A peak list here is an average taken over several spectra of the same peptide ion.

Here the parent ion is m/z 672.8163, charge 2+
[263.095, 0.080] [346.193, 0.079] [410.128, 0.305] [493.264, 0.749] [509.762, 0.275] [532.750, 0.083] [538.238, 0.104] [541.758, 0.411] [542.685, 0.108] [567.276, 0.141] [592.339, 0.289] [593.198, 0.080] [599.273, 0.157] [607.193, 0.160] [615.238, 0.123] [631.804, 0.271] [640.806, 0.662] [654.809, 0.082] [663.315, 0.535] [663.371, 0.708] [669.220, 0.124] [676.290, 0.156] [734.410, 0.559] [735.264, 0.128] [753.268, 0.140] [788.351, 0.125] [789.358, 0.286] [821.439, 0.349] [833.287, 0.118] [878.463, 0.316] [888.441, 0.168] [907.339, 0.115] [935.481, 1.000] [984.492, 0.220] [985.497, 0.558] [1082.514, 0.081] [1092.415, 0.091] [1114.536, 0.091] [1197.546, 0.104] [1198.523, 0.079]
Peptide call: FDM[+15.9949]GGSAAVFGAAK, 99%
Mods: oxidation on M3 | Explained intensity: 68% | Bond coverage: 11 of 13 | Order taken from the database: G11-A13
Peak assignments:
ion	m/z
y(11)	935.481
y(5)	493.264
y(7)	663.371
prec-CH4SO 2+	640.806
y(8)	734.410
y(12) 2+	541.758
y(9)	821.439
y(10)	878.463
b(3)	410.128
y(6)	592.339
y(12)-CH4SO 2+	509.762
y(13) 2+	599.273
y(13)-CH4SO 2+	567.276
b(8)	753.268
b(8)-H2O	735.264
b(9)-CH4SO	788.351
y(13)	1197.546
y(12)-H2O 2+	532.750
y(12)	1082.514
b(6)-H2O	593.198
b(2)	263.095
y(4)	346.193
b(13)	1198.523

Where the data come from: The sample analysed here came from Zea mays. Which fragmentation method? CID.